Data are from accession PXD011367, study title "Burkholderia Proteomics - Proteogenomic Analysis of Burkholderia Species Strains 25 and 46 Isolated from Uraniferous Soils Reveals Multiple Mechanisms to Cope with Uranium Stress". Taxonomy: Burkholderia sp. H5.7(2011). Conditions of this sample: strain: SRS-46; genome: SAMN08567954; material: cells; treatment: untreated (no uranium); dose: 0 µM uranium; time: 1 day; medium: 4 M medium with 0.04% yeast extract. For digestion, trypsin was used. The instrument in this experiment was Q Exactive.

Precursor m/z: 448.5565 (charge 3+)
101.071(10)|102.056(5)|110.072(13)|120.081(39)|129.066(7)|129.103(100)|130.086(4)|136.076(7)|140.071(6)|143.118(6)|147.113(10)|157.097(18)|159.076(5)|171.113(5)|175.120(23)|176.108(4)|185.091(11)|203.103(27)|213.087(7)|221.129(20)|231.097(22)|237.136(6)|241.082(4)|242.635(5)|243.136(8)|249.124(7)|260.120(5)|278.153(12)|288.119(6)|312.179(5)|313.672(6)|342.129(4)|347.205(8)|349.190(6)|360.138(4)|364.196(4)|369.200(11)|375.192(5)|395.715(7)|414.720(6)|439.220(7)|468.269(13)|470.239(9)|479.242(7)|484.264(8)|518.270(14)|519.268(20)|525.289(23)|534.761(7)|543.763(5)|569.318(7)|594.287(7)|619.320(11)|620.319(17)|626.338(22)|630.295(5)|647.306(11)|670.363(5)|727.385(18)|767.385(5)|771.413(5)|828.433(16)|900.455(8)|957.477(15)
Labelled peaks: {"129.103": "a2", "203.103": "internal-TT", "525.289": "y4", "175.120": "y1", "231.097": "internal-TE", "626.338": "y5", "727.385": "y6", "157.097": "b2", "828.433": "y7", "957.477": "y8", "110.072": "imm. H", "468.269": "y3", "369.200": "y2", "185.091": "internal-TT-H2O", "470.239": "y8-H2O 2+", "534.761": "y9-H2O 2+", "479.242": "y8 2+", "213.087": "internal-TE-H2O", "594.287": "y10 2+", "414.720": "y7 2+", "313.672": "y5 2+", "102.056": "imm. E", "543.763": "y9 2+", "159.076": "internal-TG", "360.138": "internal-TEE", "364.196": "y6 2+", "342.129": "internal-TEE-H2O"}
ID: GVTEETTTGVH[Carbamidomethyl]R
Match probability: 75%
Neutral mass: 1342.648 Da